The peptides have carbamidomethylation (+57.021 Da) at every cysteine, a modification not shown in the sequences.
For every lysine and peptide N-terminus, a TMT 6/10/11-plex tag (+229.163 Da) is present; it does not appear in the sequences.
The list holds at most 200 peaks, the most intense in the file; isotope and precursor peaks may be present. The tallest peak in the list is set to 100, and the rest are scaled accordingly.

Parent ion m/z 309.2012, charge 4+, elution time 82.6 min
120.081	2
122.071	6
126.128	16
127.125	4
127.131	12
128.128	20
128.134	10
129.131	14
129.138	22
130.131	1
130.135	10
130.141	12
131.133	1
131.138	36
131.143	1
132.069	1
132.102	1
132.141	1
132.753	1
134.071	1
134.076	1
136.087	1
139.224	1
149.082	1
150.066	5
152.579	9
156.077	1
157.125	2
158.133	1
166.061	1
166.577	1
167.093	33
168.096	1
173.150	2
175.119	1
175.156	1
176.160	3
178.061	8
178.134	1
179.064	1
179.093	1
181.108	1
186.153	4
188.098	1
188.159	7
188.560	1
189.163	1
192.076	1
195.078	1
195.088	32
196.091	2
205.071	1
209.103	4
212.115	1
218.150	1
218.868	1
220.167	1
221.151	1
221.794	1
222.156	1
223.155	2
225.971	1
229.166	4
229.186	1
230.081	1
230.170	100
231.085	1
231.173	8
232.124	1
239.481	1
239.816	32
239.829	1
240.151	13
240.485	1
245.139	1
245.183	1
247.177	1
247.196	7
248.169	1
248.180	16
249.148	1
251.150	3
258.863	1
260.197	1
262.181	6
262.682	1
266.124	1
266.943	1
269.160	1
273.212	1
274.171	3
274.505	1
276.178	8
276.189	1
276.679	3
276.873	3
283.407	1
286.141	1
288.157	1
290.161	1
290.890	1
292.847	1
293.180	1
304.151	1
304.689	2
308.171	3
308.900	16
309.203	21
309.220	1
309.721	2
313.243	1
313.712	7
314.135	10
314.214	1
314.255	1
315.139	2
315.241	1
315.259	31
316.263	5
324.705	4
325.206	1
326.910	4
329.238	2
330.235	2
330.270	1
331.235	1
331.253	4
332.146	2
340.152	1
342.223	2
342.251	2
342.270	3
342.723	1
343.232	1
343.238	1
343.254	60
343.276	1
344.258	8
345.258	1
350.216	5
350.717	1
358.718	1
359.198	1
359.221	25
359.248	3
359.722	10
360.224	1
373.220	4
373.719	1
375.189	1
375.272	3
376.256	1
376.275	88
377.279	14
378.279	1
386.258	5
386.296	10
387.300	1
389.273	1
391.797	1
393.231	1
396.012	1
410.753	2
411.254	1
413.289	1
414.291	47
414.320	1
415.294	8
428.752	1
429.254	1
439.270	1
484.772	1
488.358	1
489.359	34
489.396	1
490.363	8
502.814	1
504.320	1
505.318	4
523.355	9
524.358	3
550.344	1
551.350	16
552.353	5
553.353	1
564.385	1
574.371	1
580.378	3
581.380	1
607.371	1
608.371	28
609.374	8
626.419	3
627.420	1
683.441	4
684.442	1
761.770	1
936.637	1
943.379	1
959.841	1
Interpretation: LAHGHLK, probability 0.99
Chemical formula: C51[13C]8H98N14[15N]2O12; Precursor mass error: -0.2 ppm; Explained intensity: 73%; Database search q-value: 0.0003; Protein match: Nesprin-2 (SYNE2, Q8WXH0); Taxon: Homo sapiens; Measured neutral mass: 1232.776 Da; Residues the ladder does not order: none
Fragment ions: {"376.275": "y1", "489.359": "y2", "245.183": "y2 2+", "626.419": "y3", "313.712": "y3 2+", "683.441": "y4", "342.223": "y4 2+", "410.753": "y5 2+", "274.171": "y5 3+", "343.254": "b1", "414.291": "b2", "551.350": "b3", "276.178": "b3 2+", "608.371": "b4", "304.689": "b4 2+", "373.220": "b5 2+", "249.148": "b5 3+", "359.248": "y1-NH3", "315.259": "a1", "386.296": "a2", "523.355": "a3", "580.378": "a4", "309.203": "precursor 4+", "167.093": "int. HG-CO", "181.108": "int. AH-CO", "195.088": "int. HG", "209.103": "int. AH", "223.155": "int. HL-CO", "251.150": "int. HL", "266.124": "int. AHG", "308.171": "int. GHL", "332.146": "int. HGH", "230.170": "cleaved tag", "126.128": "tag reporter", "127.125": "tag reporter", "127.131": "tag reporter", "128.128": "tag reporter", "128.134": "tag reporter", "129.131": "tag reporter", "129.138": "tag reporter", "130.131": "tag reporter", "130.135": "tag reporter", "130.141": "tag reporter", "131.133": "tag reporter", "131.138": "tag reporter", "131.143": "tag reporter", "168.096": "int. HG-CO isotope", "196.091": "int. HG isotope", "231.173": "cleaved tag isotope", "274.505": "y5 3+ isotope", "276.679": "b3 2+ isotope", "314.214": "y3 2+ isotope", "316.263": "a1 isotope", "342.723": "y4 2+ isotope", "344.258": "b1 isotope", "345.258": "b1 2nd isotope", "373.719": "b5 2+ isotope", "377.279": "y1 isotope", "378.279": "y1 2nd isotope", "387.300": "a2 isotope", "411.254": "y5 2+ isotope", "415.294": "b2 isotope", "490.363": "y2 isotope", "524.358": "a3 isotope", "552.353": "b3 isotope", "553.353": "b3 2nd isotope", "581.380": "a4 isotope", "609.374": "b4 isotope", "627.420": "y3 isotope", "684.442": "y4 isotope"}

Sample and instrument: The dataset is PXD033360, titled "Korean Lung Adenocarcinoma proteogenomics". Material from Homo sapiens was analysed. Sample details: material: lung tissue; clinical group: never-smoker lung adenocarcinoma without EGFR or ALK alteration; extract: tryptic peptides, high-pH reversed-phase fraction, global proteome; fraction: 18. Digestion was done with trypsin. Fragment spectra were generated by HCD and measured on Q Exactive.